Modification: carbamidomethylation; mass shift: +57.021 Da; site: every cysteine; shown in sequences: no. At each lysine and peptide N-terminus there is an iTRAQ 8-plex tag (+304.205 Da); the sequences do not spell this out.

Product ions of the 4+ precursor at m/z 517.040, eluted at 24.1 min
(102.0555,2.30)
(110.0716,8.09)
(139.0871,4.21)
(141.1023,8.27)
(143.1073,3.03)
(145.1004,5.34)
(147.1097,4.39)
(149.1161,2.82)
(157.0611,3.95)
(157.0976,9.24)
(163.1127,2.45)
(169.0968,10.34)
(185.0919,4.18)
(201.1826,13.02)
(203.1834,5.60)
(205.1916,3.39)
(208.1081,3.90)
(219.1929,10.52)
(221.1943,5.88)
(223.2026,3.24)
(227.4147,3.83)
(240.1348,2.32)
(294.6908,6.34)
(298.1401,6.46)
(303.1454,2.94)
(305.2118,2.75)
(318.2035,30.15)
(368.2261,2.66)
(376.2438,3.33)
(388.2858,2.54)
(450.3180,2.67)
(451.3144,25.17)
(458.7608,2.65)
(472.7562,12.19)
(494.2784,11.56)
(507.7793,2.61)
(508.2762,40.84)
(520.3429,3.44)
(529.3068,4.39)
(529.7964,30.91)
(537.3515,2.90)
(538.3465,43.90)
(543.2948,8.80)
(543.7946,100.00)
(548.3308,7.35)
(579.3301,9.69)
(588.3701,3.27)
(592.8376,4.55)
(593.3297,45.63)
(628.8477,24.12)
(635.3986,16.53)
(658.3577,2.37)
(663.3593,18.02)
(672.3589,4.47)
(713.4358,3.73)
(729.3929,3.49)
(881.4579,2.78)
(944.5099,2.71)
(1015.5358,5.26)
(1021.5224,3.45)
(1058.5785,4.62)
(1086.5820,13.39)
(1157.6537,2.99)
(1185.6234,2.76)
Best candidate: AERPGEAAVASSPSK
P(correct): 99%
Elemental formula: C74[13C]14H149N25[15N]2O29 | Share of listed intensity explained: 63% | Species: Capra hircus | Cleavage: one end was not made by the enzyme | Order not shown by the fragments: E2-E6
Ions assigned:
(102.0555,2.30) (immonium E)
(110.0716,8.09) (unknown)
(139.0871,4.21) (unknown)
(141.1023,8.27) (unknown)
(143.1073,3.03) (unknown)
(145.1004,5.34) (unknown)
(147.1097,4.39) (unknown)
(149.1161,2.82) (unknown)
(157.0611,3.95) (unknown)
(157.0976,9.24) (int(SP-CO))
(163.1127,2.45) (unknown)
(169.0968,10.34) (unknown)
(185.0919,4.18) (int(SP))
(201.1826,13.02) (unknown)
(203.1834,5.60) (unknown)
(205.1916,3.39) (unknown)
(208.1081,3.90) (unknown)
(219.1929,10.52) (unknown)
(221.1943,5.88) (unknown)
(223.2026,3.24) (unknown)
(227.4147,3.83) (unknown)
(240.1348,2.32) (unknown)
(294.6908,6.34) (unknown)
(298.1401,6.46) (unknown)
(303.1454,2.94) (unknown)
(305.2118,2.75) (intact tag)
(318.2035,30.15) (y3(2+))
(368.2261,2.66) (unknown)
(376.2438,3.33) (b1)
(388.2858,2.54) (unknown)
(450.3180,2.67) (unknown)
(451.3144,25.17) (y1)
(458.7608,2.65) (unknown)
(472.7562,12.19) (b6(2+))
(494.2784,11.56) (unknown)
(507.7793,2.61) (unknown)
(508.2762,40.84) (b7(2+))
(520.3429,3.44) (y2-H2O)
(529.3068,4.39) (unknown)
(529.7964,30.91) (unknown)
(537.3515,2.90) (unknown)
(538.3465,43.90) (y2)
(543.2948,8.80) (unknown)
(543.7946,100.00) (b8(2+))
(548.3308,7.35) (unknown)
(579.3301,9.69) (unknown)
(588.3701,3.27) (unknown)
(592.8376,4.55) (unknown)
(593.3297,45.63) (b9(2+))
(628.8477,24.12) (b10(2+))
(635.3986,16.53) (y3)
(658.3577,2.37) (unknown)
(663.3593,18.02) (b11-H2O(2+))
(672.3589,4.47) (b11(2+))
(713.4358,3.73) (unknown)
(729.3929,3.49) (unknown)
(881.4579,2.78) (unknown)
(944.5099,2.71) (b6)
(1015.5358,5.26) (b7)
(1021.5224,3.45) (unknown)
(1058.5785,4.62) (a8)
(1086.5820,13.39) (b8)
(1157.6537,2.99) (unknown)
(1185.6234,2.76) (unknown)

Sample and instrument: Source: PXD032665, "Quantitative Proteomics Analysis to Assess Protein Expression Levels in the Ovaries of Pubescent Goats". The sample was obtained from Capra hircus. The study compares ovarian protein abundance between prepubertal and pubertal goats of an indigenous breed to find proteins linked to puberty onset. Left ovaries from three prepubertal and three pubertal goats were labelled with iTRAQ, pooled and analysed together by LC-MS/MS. Sample conditions: strain: Anhui white goat; material: ovary; itraq mix: prepubertal and pubertal ovaries. Proteolytic enzyme: trypsin. The instrument in this experiment was Q Exactive HF.